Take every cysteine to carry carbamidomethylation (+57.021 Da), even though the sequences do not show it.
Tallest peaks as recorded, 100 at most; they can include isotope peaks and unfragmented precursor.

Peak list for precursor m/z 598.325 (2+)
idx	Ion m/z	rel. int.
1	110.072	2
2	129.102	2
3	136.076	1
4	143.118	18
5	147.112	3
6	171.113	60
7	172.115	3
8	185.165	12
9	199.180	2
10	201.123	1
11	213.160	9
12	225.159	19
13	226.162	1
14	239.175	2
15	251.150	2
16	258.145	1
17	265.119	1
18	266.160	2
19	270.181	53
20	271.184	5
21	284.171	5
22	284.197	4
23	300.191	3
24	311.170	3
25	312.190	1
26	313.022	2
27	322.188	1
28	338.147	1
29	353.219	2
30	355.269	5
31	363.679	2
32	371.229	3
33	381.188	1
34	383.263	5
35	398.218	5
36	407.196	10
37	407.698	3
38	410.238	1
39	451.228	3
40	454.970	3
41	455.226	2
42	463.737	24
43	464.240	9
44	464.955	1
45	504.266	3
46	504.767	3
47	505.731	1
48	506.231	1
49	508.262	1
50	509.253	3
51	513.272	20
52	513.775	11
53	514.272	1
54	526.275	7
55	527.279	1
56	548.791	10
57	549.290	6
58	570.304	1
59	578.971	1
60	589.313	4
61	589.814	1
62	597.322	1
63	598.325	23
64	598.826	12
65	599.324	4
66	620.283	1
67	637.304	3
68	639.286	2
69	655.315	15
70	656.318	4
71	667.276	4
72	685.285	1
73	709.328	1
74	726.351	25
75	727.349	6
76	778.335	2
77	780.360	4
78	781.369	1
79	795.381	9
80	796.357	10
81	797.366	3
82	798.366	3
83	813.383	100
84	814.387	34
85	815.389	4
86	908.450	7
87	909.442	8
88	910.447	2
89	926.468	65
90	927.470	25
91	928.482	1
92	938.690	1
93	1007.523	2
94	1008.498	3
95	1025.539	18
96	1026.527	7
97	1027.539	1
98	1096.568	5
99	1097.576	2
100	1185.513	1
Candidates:
- VAVLSAEQNHK	99%
Explained intensity: 89% | Bonds covered: 10 of 10 | Protein match: Genetic suppressor element 1 (GSE1, Q14687) | Location: 1046-1056 | Taxon: Homo sapiens | Residues whose order the peaks leave open: none
Labelled peaks:
| m/z | ion |
|---|---|
| 110.07 | immonium H |
| 129.10 | y1-18 |
| 143.12 | a2 |
| 147.11 | y1 |
| 171.11 | b2 |
| 172.12 | b2 M+1 |
| 185.17 | internal VL-28 |
| 201.12 | internal LS |
| 213.16 | internal VL |
| 266.16 | y2-18 |
| 270.18 | b3 |
| 271.18 | b3 M+1 |
| 284.17 | y2 |
| 284.20 | internal AVL |
| 300.19 | internal VLS |
| 355.27 | a4 |
| 363.68 | y6(2+) |
| 371.23 | internal AVLS |
| 381.19 | y3-17 |
| 383.26 | b4 |
| 398.22 | y3 |
| 407.20 | y7(2+) |
| 407.70 | y7(2+) M+1 |
| 455.23 | y8-17(2+) |
| 463.74 | y8(2+) |
| 464.24 | y8(2+) M+1 |
| 504.27 | y9-18(2+) |
| 504.77 | y9-18(2+) M+1 |
| 508.26 | y4-18 |
| 513.27 | y9(2+) |
| 513.78 | y9(2+) M+1 |
| 514.27 | y9(2+) M+2 |
| 526.28 | y4 |
| 527.28 | y4 M+1 |
| 548.79 | y10(2+) |
| 549.29 | y10(2+) M+1 |
| 589.31 | p-18(2+) |
| 589.81 | p-18(2+) M+1 |
| 598.33 | p(2+) |
| 598.83 | p(2+) M+1 |
| 599.32 | p(2+) M+2 |
| 637.30 | y5-18 |
| 655.32 | y5 |
| 656.32 | y5 M+1 |
| 709.33 | y6-17 |
| 726.35 | y6 |
| 727.35 | y6 M+1 |
| 795.38 | y7-18 |
| 796.36 | y7-17 |
| 797.37 | y7-17 M+1 |
| 798.37 | y7-17 M+2 |
| 813.38 | y7 |
| 814.39 | y7 M+1 |
| 815.39 | y7 M+2 |
| 908.45 | y8-18 |
| 909.44 | y8-17 |
| 910.45 | y8-17 M+1 |
| 926.47 | y8 |
| 927.47 | y8 M+1 |
| 1007.52 | y9-18 |
| 1025.54 | y9 |
| 1096.57 | y10 |
| 1097.58 | y10 M+1 |

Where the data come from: The biological material was derived from Homo sapiens. Fragmentation was carried out by HCD.